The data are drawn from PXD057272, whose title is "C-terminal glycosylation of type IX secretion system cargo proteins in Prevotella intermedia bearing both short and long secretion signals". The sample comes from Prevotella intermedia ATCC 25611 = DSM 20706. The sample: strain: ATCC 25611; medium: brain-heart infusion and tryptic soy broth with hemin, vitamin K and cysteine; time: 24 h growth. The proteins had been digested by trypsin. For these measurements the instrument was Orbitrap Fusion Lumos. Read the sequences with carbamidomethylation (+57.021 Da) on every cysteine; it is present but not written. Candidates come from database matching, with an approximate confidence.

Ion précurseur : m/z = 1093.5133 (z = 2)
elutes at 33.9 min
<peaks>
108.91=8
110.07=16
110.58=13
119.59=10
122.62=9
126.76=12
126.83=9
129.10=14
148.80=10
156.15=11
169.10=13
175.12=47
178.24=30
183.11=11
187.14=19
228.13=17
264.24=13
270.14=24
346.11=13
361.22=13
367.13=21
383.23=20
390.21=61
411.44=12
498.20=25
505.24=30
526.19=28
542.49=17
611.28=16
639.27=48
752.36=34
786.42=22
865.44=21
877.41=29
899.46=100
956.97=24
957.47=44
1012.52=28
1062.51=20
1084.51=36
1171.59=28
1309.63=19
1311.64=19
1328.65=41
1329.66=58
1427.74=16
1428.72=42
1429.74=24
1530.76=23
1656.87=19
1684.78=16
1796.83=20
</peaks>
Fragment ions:
| m/z | ion |
|---|---|
| 899.46 | y15 2+ |
| 390.21 | y3 |
| 639.27 | b6 |
| 175.12 | y1 |
| 957.47 | y16 2+ M+1 |
| 1084.51 | prec-H2O 2+ |
| 752.36 | b7 |
| 505.24 | y4 |
| 877.41 | y7 |
| 526.19 | b5 |
| 498.20 | a5 |
| 956.97 | y16 2+ |
| 865.44 | b8 |
| 1796.83 | b16 |
| 1309.63 | b12 |
| 611.28 | a6 |
| 110.07 | H immonium |
Putative IDs:
- SADDHLLLLSEDTRDDSQR - 90%
Intensity explained: 47%
Cleavages seen: 10 of 18
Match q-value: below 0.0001
Precursor neutral mass: 2185.012 Da